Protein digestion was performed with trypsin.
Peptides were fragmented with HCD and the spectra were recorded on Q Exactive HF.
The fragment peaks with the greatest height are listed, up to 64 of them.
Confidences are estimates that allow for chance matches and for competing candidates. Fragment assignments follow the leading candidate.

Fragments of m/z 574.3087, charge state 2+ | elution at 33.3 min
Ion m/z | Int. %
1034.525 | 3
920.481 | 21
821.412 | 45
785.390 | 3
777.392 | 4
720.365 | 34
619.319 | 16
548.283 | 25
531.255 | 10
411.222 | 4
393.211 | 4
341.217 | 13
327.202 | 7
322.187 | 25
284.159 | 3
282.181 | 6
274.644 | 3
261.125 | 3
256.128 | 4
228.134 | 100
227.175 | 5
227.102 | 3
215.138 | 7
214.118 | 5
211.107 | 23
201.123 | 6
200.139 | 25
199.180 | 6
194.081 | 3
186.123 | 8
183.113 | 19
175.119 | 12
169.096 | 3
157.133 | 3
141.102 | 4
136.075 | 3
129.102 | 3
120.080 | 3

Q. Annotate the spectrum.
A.
228.134  b2+
821.412  y7+
720.365  y6+
200.139  a2+
322.187  y2+
548.283  y4+
211.107  b2-NH3+
920.481  y8+
183.113  int VT-H2O
619.319  y5+
175.119  y1+
531.255  y4-NH3+
186.123  int NV-CO
327.202  b3+
201.123  int VT
214.118  int NV
141.102  int AP-CO
411.222  b4-NH3+
120.080  imm F
227.102  int PE
1034.525  y9+
169.096  int AP

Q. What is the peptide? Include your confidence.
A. LNVTTAPEFR, 99%

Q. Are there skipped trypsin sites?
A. Missed cleavages: none.

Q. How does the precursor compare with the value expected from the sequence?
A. Theory gives m/z 574.3089; the error is then -0.4 ppm.